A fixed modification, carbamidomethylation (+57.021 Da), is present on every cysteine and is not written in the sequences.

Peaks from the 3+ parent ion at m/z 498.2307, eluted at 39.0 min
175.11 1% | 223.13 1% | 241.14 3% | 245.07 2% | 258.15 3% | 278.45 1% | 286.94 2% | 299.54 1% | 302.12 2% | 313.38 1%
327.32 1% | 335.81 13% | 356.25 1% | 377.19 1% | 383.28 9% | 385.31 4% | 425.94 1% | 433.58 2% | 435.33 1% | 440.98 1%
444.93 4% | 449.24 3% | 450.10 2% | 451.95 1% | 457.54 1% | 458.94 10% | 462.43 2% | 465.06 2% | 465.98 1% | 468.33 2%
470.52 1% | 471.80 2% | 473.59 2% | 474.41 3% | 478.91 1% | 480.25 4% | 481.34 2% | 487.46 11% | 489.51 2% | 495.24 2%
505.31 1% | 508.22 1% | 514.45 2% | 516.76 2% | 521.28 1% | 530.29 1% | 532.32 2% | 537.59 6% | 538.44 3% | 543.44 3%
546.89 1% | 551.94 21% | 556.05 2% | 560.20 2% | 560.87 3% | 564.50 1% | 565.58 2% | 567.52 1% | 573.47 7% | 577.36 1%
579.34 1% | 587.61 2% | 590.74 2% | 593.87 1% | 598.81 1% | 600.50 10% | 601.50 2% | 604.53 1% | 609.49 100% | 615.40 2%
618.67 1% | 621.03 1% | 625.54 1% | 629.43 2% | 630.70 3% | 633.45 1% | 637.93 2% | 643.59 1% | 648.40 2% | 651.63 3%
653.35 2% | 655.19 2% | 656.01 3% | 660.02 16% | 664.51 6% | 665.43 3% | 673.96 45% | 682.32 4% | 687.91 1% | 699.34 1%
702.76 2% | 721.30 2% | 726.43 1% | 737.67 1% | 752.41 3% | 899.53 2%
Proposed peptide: RRQNDVFGEDEQ - 99%
Elemental formula: C60H93N21O24 | Error: +0.0 ppm | Explained intensity: 57% | Bonds covered: 7 of 11 | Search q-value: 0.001 | Species: Pogona vitticeps | Measured neutral mass: 1491.670 Da | Stretches of unproven order: R1-D5
What each peak is: {"335.81": "b5++", "385.31": "b6++", "458.94": "b7++", "487.46": "b8++", "551.94": "b9++", "609.49": "b10++", "673.96": "b11++", "258.15": "y2-H2O", "660.02": "y11-H2O++", "653.35": "b5-NH3", "600.50": "b10-H2O++"}

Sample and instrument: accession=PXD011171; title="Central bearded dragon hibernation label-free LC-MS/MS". Organism: Pogona vitticeps. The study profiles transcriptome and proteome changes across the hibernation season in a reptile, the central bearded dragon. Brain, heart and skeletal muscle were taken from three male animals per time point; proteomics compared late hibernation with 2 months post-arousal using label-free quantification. Enzyme used for proteolysis: trypsin. Mass spectrometer: Orbitrap Fusion Lumos. Low-resolution MS/MS; allow 0.5 m/z on fragment masses.